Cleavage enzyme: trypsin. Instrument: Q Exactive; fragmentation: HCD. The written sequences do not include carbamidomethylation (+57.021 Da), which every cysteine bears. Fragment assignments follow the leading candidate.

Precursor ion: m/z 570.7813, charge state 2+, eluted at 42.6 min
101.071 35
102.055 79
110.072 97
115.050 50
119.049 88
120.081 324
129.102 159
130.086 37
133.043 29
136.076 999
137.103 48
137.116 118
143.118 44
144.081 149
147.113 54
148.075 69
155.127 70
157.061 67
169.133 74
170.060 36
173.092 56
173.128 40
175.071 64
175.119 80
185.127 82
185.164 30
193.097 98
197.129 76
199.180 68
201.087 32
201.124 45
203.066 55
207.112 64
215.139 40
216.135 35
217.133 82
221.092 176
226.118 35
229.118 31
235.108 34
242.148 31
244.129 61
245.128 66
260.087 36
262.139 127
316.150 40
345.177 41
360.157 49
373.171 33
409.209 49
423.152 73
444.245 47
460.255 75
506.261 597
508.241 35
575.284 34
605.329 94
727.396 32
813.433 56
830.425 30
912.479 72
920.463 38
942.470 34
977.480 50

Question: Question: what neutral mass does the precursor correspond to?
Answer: A neutral mass of 1139.548 Da follows from (m/z − 1.00728) × 2.

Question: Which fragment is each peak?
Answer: 147.11 y1, 262.14 y2, 409.21 y3, 506.26 y4, 605.33 y5, 920.46 y8, 221.09 b2, 423.15 b4, 129.10 y1-H2O, 130.09 y1-NH3, 244.13 y2-H2O, 193.10 a2, 169.13 int. VP-CO, 175.07 int. SD-CO, 197.13 int. VP, 201.12 int. DI-CO, 203.07 int. SD, 217.13 int. PF-CO, 229.12 int. DI, 245.13 int. PF, 260.09 int. GSD, 316.15 int. SDI, 360.16 int. PFS(+27.99), 373.17 int. GSDI, 120.08 imm(F), 136.08 imm(Y)

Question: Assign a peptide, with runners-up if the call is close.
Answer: YGSDIVPFS(+27.99)K, 0.90